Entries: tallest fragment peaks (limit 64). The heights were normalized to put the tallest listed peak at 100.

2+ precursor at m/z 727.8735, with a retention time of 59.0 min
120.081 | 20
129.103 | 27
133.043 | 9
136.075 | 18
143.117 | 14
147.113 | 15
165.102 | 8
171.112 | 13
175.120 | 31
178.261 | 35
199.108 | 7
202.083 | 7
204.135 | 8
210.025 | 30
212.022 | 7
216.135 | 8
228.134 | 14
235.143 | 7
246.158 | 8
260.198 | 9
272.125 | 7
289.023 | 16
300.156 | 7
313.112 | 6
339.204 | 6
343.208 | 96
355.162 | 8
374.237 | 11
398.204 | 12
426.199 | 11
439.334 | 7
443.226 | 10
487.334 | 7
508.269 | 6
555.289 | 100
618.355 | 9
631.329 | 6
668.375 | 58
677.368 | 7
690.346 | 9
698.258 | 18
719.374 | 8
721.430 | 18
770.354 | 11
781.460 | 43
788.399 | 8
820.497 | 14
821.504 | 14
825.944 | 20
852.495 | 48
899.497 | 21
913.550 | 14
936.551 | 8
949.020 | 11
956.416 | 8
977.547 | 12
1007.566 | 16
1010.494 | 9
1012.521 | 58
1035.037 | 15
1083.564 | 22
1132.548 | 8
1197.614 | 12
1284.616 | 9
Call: GLSNAC[Carbamidomethyl]ALLPDPAR (very strong)
Formula: C61H103N19O20S
Theoretical neutral mass: 1453.7347 Da
Bonds covered: 11 of 13
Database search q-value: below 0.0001
Source protein: Prosaposin (Psap, Q61207)
Location: 343-356
Taxon: Mus musculus
Measured neutral mass: 1453.732 Da
Assignments:
120.081 | 20 "?"
129.103 | 27 "?"
133.043 | 9 "immonium C(cam)"
136.075 | 18 "?"
143.117 | 14 "a2"
147.113 | 15 "?"
165.102 | 8 "?"
171.112 | 13 "b2"
175.120 | 31 "y1"
178.261 | 35 "?"
199.108 | 7 "?"
202.083 | 7 "int SN"
204.135 | 8 "?"
210.025 | 30 "?"
212.022 | 7 "?"
216.135 | 8 "?"
228.134 | 14 "?"
235.143 | 7 "?"
246.158 | 8 "y2"
260.198 | 9 "?"
272.125 | 7 "?"
289.023 | 16 "?"
300.156 | 7 "?"
313.112 | 6 "?"
339.204 | 6 "?"
343.208 | 96 "y3"
355.162 | 8 "b4-NH3"
374.237 | 11 "?"
398.204 | 12 "?"
426.199 | 11 "b5-NH3"
439.334 | 7 "?"
443.226 | 10 "b5"
487.334 | 7 "?"
508.269 | 6 "?"
555.289 | 100 "y5"
618.355 | 9 "?"
631.329 | 6 "?"
668.375 | 58 "y6"
677.368 | 7 "?"
690.346 | 9 "?"
698.258 | 18 "?"
719.374 | 8 "precursor-NH3 2+"
721.430 | 18 "?"
770.354 | 11 "b8-NH3"
781.460 | 43 "y7"
788.399 | 8 "?"
820.497 | 14 "?"
821.504 | 14 "?"
825.944 | 20 "?"
852.495 | 48 "y8"
899.497 | 21 "?"
913.550 | 14 "?"
936.551 | 8 "?"
949.020 | 11 "?"
956.416 | 8 "?"
977.547 | 12 "?"
1007.566 | 16 "?"
1010.494 | 9 "?"
1012.521 | 58 "y9"
1035.037 | 15 "?"
1083.564 | 22 "y10"
1132.548 | 8 "?"
1197.614 | 12 "y11"
1284.616 | 9 "?"

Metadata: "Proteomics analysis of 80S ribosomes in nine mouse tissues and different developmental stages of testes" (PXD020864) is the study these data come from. The biological material was derived from Mus musculus. Sample conditions: material: kidney; time: adult; extract: 80S ribosome (monosome) proteins. The proteins were cleaved with trypsin. Run on Orbitrap Fusion Lumos, fragmented with HCD.